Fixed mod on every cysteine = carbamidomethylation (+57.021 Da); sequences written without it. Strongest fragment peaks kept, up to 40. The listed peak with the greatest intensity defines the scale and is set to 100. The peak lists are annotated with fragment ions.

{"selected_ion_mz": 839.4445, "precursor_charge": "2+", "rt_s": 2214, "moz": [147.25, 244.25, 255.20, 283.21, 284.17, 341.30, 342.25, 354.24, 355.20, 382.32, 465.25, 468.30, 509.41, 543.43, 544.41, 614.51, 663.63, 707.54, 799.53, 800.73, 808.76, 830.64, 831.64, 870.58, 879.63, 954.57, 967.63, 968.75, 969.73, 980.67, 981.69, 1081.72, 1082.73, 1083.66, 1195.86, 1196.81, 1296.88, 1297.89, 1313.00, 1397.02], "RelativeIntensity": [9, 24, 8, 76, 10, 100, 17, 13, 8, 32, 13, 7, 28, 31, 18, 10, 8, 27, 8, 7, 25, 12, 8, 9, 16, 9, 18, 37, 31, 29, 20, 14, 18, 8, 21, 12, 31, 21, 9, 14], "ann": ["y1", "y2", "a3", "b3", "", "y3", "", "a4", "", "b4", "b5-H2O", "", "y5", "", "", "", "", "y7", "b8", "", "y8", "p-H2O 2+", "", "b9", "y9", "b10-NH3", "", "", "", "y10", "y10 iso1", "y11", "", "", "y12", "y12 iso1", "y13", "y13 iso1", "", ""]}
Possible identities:
#1 PGQVTNTTATPTPAPPK: 0.99
Chemical formula: C73H120N20O25
Backbone bonds with an ion: 12 of 16
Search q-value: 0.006
Protein match: MutT/nudix family protein (DR_0550, Q9RWW5)
Location: 55-71
Species: Deinococcus radiodurans
Measured neutral mass: 1676.874 Da

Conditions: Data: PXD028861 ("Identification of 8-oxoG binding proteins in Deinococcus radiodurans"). Sample: Deinococcus radiodurans R1 = ATCC 13939 = DSM 20539. Recorded for this sample: strain: R1 (ATCC 13939); material: whole-cell lysate; genotype: wild type; treatment: 8-oxoG-modified RNA bait; medium: TGY; time: harvested at OD600 0.8; extract: RNA affinity pull-down eluate. Cleavage enzyme: trypsin. These are HCD spectra. Low-resolution MS/MS; allow 0.5 m/z on fragment masses.